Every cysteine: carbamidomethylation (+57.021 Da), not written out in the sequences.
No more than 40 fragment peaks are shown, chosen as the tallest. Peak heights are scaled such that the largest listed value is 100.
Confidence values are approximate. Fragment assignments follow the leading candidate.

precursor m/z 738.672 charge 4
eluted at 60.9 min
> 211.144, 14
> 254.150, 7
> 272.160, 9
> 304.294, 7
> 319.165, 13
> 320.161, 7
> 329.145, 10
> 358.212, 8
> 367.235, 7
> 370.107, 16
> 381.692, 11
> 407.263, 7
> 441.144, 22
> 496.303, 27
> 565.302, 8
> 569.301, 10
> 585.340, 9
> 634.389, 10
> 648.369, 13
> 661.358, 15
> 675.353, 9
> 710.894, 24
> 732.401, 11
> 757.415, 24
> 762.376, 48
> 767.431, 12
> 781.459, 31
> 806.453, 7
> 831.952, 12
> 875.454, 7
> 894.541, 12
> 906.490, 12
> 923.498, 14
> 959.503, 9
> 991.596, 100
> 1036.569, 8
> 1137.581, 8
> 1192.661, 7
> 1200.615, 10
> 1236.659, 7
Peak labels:
* 407.263 = y3 +FLK
* 634.389 = y5 +VQ
* 781.459 = y6 +F
* 894.541 = y7 +L
* 991.596 = y8 +P
* 496.303 = y8^2
* 272.160 = b3 +ALS
* 757.415 = b7
* 1192.661 = b11
* 661.358 = b12^2 +E
* 710.894 = b13^2 +V
* 767.431 = b14^2 +I
* 831.952 = b15^2 +E
* 254.150 = b3-H2O
* 367.235 = b4-H2O
* 211.144 = PI internal
* 329.145 = EAGA internal
* 358.212 = PLF internal
* 585.340 = PLFVQ internal
* 732.401 = PLFVQF internal
Interpretation: ALSIESRPPIQEVIEAGAVPLFVQFLK
Confidence: 0.90
Alternative assignments: nothing close
Calculated mass: 2950.6532 Da
Matched intensity: 59%
Bonds covered: 12 of 26
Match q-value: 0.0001
Species: Toxoplasma gondii
Precursor neutral mass: 2950.659 Da
Order taken from the database: A1-S3, I4-R7, P8-Q11, A16-V19, V23-Q24, F25-K27

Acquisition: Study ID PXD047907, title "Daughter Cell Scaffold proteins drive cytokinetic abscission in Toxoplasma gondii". In terms of species, the sample is from Toxoplasma gondii GT1. Experimental condition: material: tachyzoites. The protein sample was treated with trypsin for digestion. Spectra from Q Exactive.